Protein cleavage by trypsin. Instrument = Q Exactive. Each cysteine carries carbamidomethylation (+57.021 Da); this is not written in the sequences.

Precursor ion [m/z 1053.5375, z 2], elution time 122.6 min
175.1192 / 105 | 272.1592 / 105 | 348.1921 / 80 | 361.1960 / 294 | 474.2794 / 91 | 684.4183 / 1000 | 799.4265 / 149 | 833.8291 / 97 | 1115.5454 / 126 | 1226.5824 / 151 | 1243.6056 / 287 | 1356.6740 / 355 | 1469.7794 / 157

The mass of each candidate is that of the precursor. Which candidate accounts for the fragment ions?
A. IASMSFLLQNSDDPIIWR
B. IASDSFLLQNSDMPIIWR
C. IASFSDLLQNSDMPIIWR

Answer: A
Matched b and y fragment ions: 9 for A, 5 for B and 5 for C.

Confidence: 99%
Interpreted peaks: 175.1192: y1, 272.1592: b3, 348.1921: SFL internal, 361.1960: y2, 474.2794: y3, 684.4183: y5, 1115.5454: y9, 1226.5824: y10-NH3, 1243.6056: y10, 1356.6740: y11, 1469.7794: y12